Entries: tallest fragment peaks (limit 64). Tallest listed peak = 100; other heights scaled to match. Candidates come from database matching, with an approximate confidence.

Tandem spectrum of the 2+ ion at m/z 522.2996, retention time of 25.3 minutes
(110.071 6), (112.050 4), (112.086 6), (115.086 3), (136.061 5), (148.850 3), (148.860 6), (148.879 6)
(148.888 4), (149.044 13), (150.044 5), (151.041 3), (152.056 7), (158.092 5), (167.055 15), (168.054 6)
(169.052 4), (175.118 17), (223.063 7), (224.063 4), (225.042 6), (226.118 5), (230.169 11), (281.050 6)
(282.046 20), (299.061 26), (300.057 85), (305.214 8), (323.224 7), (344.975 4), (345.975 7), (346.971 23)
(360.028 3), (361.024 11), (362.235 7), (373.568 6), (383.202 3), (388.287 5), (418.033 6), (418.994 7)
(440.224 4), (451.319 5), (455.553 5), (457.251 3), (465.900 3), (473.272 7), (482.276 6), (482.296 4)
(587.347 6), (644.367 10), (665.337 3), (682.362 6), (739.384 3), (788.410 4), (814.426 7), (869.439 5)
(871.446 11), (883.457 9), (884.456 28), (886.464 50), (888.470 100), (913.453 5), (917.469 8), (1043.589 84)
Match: (tmtpro)-GPQGPAGR
P(correct): 90%
Competing matches: none in contention
Theoretical neutral mass: 1042.5844 Da
Backbone bonds with an ion: 4 of 7
Precursor neutral mass: 1042.585 Da
Fragment assignments:
- 112.086: immonium R-NH3
- 158.092: y1-NH3
- 175.118: y1
- 305.214: tag ion
- 362.235: b1
- 383.202: y4-NH3
- 440.224: y5-NH3
- 457.251: y5
- 587.347: b3
- 644.367: b4
- 665.337: y7-NH3
- 682.362: y7
- 1043.589: p

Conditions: The specimen is from Mus musculus. The sample: material: chondrocytes; extract: phosphopeptide enriched (Fe-NTA); fraction: 08. Proteins were proteolysed with trypsin. Instrument of acquisition: Orbitrap Fusion Lumos.